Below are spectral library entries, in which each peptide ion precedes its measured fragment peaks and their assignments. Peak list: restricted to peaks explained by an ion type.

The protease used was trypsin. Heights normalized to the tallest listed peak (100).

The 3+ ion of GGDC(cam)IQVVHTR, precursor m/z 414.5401
86.097 59 = imm(L/I)
87.056 64 = a2
88.040 25 = imm(D)
101.071 14 = imm(Q)
110.071 28 = imm(H)
115.051 50 = b2
133.043 33 = imm(C(cam))
145.061 5 = internal GD-CO
158.092 18 = y1-NH3
173.056 15 = internal GD
175.119 39 = y1
207.116 22 = y3^2
230.077 28 = b3
237.134 5 = internal VH
242.150 31 = internal IQ
246.127 71 = internal C(cam)I-CO
248.070 10 = internal DC(cam)-CO
256.650 10 = y4^2
274.121 16 = internal C(cam)I
276.064 36 = internal DC(cam)
276.167 37 = y2
306.184 4 = y5^2
333.087 8 = internal GDC(cam)
341.218 9 = internal IQV
361.208 47 = y6-H2O^2
361.702 64 = y6-NH3^2
370.215 19 = y6^2
389.151 9 = internal DC(cam)I
402.178 16 = internal C(cam)IQ
426.755 13 = y7^2
506.774 16 = y8^2
512.295 100 = y4
564.282 5 = y9^2
611.362 88 = y5
722.398 18 = y6-NH3
739.422 66 = y6
852.498 10 = y7
Conf.: high, 99%

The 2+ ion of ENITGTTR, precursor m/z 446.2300
86.095 11 = imm(L/I)
175.120 6 = y1
215.139 5 = internal IT
216.100 6 = a2
226.081 21 = b2-H2O
244.093 28 = b2
259.141 8 = y2-NH3
276.169 8 = y2
339.165 15 = b3-H2O
357.180 8 = b3
377.221 15 = y3
416.223 16 = y4-H2O
434.235 91 = y4
440.213 16 = b4-H2O
441.206 11 = b4-NH3
517.271 9 = y5-H2O
535.286 100 = y5
648.381 29 = y6
762.407 3 = y7
Conf.: high, 99%